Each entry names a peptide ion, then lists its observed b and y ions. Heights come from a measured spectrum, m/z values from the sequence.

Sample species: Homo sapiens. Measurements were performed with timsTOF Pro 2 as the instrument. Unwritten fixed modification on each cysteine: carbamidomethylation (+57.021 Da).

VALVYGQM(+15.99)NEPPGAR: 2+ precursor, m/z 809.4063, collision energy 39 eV
m/z: 284.20 Int.: 100 [b3]
m/z: 383.27 Int.: 38 [b4]
m/z: 400.23 Int.: 38 [y4]
m/z: 497.28 Int.: 51 [y5]
m/z: 546.33 Int.: 82 [b5]
m/z: 603.35 Int.: 32 [b6]
m/z: 626.33 Int.: 45 [y6]
m/z: 731.41 Int.: 27 [b7]
m/z: 740.37 Int.: 18 [y7]
m/z: 878.44 Int.: 19 [b8]
m/z: 887.40 Int.: 56 [y8]
m/z: 992.49 Int.: 27 [b9]
m/z: 1015.46 Int.: 19 [y9]
m/z: 1072.48 Int.: 36 [y10]
m/z: 1121.53 Int.: 22 [b10]
m/z: 1218.58 Int.: 7 [b11]
m/z: 1235.55 Int.: 46 [y11]
m/z: 1334.62 Int.: 43 [y12]
m/z: 1447.70 Int.: 15 [y13]

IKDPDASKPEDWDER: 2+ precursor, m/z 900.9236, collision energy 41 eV
m/z: 357.21 Int.: 47 [b3]
m/z: 640.33 Int.: 45 [b6]
m/z: 727.36 Int.: 72 [b7]
m/z: 855.46 Int.: 100 [b8]
m/z: 946.39 Int.: 43 [y7]
m/z: 1074.49 Int.: 65 [y8]
m/z: 1161.52 Int.: 45 [y9]
m/z: 1196.58 Int.: 42 [b11]
m/z: 1444.63 Int.: 37 [y12]
m/z: 1497.69 Int.: 35 [b13]

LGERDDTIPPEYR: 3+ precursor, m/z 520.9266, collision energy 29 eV
m/z: 282.64 Int.: 39 [y4^2]
m/z: 331.17 Int.: 100 [y5^2]
m/z: 338.18 Int.: 24 [y2]
m/z: 467.22 Int.: 34 [y3]
m/z: 564.28 Int.: 42 [y4]
m/z: 571.28 Int.: 28 [b5]
m/z: 661.33 Int.: 85 [y5]
m/z: 686.31 Int.: 25 [b6]
m/z: 787.36 Int.: 40 [b7]
m/z: 875.46 Int.: 18 [y7]
m/z: 900.44 Int.: 45 [b8]

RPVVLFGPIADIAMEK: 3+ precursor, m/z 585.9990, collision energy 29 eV
m/z: 385.24 Int.: 62 [b7^2]
m/z: 452.30 Int.: 24 [b4]
m/z: 494.26 Int.: 100 [y9^2]
m/z: 565.38 Int.: 43 [b5]
m/z: 591.32 Int.: 27 [y5]
m/z: 706.34 Int.: 42 [y6]
m/z: 712.45 Int.: 49 [b6]
m/z: 769.47 Int.: 85 [b7]
m/z: 777.38 Int.: 22 [y7]
m/z: 890.47 Int.: 39 [y8]
m/z: 979.61 Int.: 15 [b9]
m/z: 987.52 Int.: 28 [y9]
m/z: 1044.54 Int.: 25 [y10]
m/z: 1165.67 Int.: 20 [b11]

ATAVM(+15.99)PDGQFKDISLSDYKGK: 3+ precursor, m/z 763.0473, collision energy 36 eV
m/z: 343.20 Int.: 55 [b4]
m/z: 490.23 Int.: 72 [b5]
m/z: 495.29 Int.: 71 [y4]
m/z: 639.30 Int.: 39 [b12^2]
m/z: 697.35 Int.: 15 [y6]
m/z: 793.41 Int.: 51 [y14^2]
m/z: 810.44 Int.: 38 [y7]
m/z: 839.41 Int.: 35 [b16^2]
m/z: 850.93 Int.: 44 [y15^2]
m/z: 897.47 Int.: 33 [y8]
m/z: 899.45 Int.: 54 [y16^2]
m/z: 972.97 Int.: 100 [y17^2]
m/z: 1010.55 Int.: 26 [y9]
m/z: 1022.51 Int.: 42 [y18^2]
m/z: 1034.46 Int.: 32 [b10]
m/z: 1058.03 Int.: 55 [y19^2]
m/z: 1125.58 Int.: 27 [y10]